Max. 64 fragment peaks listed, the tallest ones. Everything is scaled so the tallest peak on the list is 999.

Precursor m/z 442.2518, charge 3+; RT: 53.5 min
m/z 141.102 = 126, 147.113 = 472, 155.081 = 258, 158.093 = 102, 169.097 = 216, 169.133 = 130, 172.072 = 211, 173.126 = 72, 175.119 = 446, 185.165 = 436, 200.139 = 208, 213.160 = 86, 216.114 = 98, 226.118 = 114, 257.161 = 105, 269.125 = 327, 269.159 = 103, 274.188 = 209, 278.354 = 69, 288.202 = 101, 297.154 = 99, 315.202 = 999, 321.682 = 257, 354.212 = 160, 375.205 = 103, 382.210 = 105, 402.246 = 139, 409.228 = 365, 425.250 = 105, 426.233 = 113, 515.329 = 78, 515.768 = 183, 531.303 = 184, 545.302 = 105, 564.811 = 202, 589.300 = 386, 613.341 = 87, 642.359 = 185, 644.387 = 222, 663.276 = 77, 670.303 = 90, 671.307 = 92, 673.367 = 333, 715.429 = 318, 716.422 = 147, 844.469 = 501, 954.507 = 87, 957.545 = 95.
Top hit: VPGNIEAIRPMK
Match probability: 0.99
PTMs: none | Theoretical neutral mass: 1323.7333 Da | Error: +0.2 ppm | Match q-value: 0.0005 | Protein: Cell shape-determining protein MreB (mreB, Q1LSD9) | Protein positions: 67-78 | Stretches of unproven order: G3-N4, P10-M11
Annotated peaks: {"147.113": "y1+", "169.133": "a2+", "269.125": "internal PGN", "375.205": "y3+", "382.210": "internal PGNI", "409.228": "y11+++", "531.303": "y4+", "564.811": "y10++", "613.341": "y11++", "644.387": "y5+", "715.429": "y6+", "844.469": "y7+", "957.545": "y8+"}

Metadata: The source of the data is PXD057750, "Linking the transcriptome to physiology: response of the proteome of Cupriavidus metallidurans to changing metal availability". The sample comes from Cupriavidus metallidurans CH34. Conditions of this sample: medium: Tris-buffered mineral salt medium with sodium gluconate. Peptides were generated by digestion with trypsin. Spectra were acquired by HCD fragmentation; the instrument was Orbitrap Exploris 480.